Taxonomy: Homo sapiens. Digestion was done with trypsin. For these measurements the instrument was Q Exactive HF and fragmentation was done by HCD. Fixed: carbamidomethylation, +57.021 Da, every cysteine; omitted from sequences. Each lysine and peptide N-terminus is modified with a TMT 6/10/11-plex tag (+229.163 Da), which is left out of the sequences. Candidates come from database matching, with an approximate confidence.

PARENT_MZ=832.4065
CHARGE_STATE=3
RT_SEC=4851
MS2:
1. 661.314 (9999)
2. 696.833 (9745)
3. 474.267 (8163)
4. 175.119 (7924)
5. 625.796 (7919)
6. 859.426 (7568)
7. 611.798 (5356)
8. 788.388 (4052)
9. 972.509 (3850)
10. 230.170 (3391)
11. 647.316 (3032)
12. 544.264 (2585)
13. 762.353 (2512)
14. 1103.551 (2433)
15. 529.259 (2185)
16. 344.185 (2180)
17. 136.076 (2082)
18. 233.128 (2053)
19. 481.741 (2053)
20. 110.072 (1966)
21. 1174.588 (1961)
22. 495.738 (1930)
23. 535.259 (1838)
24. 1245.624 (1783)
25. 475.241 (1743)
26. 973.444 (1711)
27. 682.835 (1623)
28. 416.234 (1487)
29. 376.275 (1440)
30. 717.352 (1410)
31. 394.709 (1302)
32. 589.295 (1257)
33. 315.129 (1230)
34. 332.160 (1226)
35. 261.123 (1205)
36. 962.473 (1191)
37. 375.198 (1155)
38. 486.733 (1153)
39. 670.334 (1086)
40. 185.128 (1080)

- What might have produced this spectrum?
  ADRDESSPYAAMLAAQDVAQ(+0.98)R
Certainty: 0.98

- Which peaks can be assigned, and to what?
  y1+: 175.119
y3+: 375.198
y4+: 474.267
y5+: 589.295
y6+: 717.352
y7+: 788.388
y8+: 859.426
y9+: 972.509
y10+: 1103.551
y11+: 1174.588
y12+: 1245.624
b2+: 416.234
b4++: 344.185
b7++: 495.738
b8++: 544.264
b9++: 625.796
b10++: 661.314
b11++: 696.833
b12++: 762.353
b4-NH3+: 670.334
b7-NH3+: 973.444
b7-H2O++: 486.733
b8-H2O++: 535.259
LA internal: 185.128
PY-CO internal: 233.128
PY internal: 261.123
AQD internal: 315.129
PYA internal: 332.160
Y immonium: 136.076
whole tag: 230.170

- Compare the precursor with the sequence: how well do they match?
  Error +0.6 ppm vs. calculated m/z 832.4060.

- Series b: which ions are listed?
  b2, b4, b7, b8, b9, b10, b11 and b12.

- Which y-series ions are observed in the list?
  y1, y3, y4, y5, y6, y7, y8, y9, y10, y11 and y12.

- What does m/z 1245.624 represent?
  Peak at m/z 1245.624, assigned y12+: the last 12 residues (AAMLAAQDVAQR), charge 1+.